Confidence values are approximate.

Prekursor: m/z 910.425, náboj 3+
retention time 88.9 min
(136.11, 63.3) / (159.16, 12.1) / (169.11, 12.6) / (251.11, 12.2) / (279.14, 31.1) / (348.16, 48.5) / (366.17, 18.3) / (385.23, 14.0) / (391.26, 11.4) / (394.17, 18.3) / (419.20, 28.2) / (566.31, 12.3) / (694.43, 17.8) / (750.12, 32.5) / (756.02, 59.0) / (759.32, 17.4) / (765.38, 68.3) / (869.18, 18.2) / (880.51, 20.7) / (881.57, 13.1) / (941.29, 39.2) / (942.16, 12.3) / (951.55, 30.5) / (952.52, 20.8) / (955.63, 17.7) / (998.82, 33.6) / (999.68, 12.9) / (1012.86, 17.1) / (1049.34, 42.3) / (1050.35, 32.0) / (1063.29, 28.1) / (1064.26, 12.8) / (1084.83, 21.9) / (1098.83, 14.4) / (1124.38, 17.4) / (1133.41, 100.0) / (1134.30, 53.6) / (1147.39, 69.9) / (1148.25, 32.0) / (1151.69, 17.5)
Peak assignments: 566.31 y4, 694.43 y5, 880.51 y6, 951.55 y7, 1151.69 y9, 869.18 y15++, 941.29 y17++, 998.82 y18++, 1063.29 y19++, 1098.83 y20++, 1147.39 y21++, 765.38 y21+++, 279.14 b2, 366.17 b3, 348.16 b3-H2O, 419.20 b4-H2O, 251.11 a2, 136.11 immonium Y, 159.16 immonium W, 881.57 y6 13C, 952.52 y7 13C
Putative IDs: {"YDSAPAT[Formyl]DGSGTALGWTVAWKNNYR": "low, 50%", "YDS[Formyl]APATDGSGTALGWTVAWKNNYR": "very low, 15%", "YDSAPATDGS[Formyl]GTALGWTVAWKNNYR": "very low, 15%"}
Positional isomers that this scan does not fully resolve.

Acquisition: Taxonomy: Homo sapiens. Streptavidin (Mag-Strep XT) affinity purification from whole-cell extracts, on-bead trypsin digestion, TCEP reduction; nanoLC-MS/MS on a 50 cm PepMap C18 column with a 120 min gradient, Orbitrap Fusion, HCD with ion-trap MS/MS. Experimental condition: strain: HEK-293T/17; material: cells, whole-cell extract; extract: streptavidin affinity purification, on-bead tryptic digest. Digestion was done with trypsin. The instrument in this experiment was Orbitrap Fusion; ions were fragmented by HCD. Expect fragment mass errors of up to 0.5 m/z.